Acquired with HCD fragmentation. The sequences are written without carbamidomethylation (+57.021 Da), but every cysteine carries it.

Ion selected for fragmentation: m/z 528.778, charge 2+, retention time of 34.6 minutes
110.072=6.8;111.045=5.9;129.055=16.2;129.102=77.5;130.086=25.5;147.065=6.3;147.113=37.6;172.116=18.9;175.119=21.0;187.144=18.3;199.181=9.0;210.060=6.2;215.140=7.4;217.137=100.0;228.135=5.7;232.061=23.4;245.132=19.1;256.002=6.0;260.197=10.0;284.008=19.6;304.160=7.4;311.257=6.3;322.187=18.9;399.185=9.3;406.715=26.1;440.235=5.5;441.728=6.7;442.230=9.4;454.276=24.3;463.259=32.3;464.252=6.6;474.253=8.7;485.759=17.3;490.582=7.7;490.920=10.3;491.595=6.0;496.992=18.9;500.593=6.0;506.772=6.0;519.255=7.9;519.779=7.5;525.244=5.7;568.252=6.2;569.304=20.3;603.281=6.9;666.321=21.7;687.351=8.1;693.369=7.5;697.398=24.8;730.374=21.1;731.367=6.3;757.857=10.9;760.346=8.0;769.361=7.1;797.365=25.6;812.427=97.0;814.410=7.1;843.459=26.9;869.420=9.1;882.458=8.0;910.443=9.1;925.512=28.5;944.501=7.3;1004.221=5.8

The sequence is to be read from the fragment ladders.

Precursor m/z 528.778 at 2+ works out to 1055.541 Da neutral mass.

In the y series, reading runs from the C-terminus and begins at water plus a proton (19.018):
y1 147.113: +128.095 = K
y2 260.197: +113.084 = L/I
y4 454.276: +194.079 = a gap that fits G + H (order open)
y5 569.304: +115.028 = D
y6 697.398: +128.094 = K
y7 812.427: +115.029 = D
y8 925.512: +113.085 = L/I
How far from the last y ion to MH+? 131.04 = M

We read the b series from the N-terminus, starting from a proton (1.007):
b2 245.132: +244.125 = a gap that fits F + P, or L/I + M (order open)
b(n) 603.281: +358.149 = a gap of unknown composition
b(n) 797.365: +194.084 = a gap that fits G + H (order open)
b(n) 910.443: +113.078 = L/I
Final b -> MH+ less water: 128.10 = K

Result: MLDKD[194.084]LK, incomplete where a mass is shown. Mass does not tell L from I, so L stands for either.

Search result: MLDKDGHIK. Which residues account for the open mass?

Gap 194.084 -> GH (194.080)
Calculated mass 1055.543 Da; observed 1055.541 Da.

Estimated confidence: confident
What each peak is: {"y1": 147.113, "y2": 260.197, "y4": 454.276, "y5": 569.304, "y6": 697.398, "y7": 812.427, "y7++": 406.715, "y8": 925.512, "y8++": 463.259, "b2": 245.132, "b5": 603.281, "b7": 797.365, "b7++": 399.185, "b8": 910.443, "y1-H2O": 129.102, "y1-NH3": 130.086, "a2": 217.137, "a7": 769.361, "imm. H": 110.072}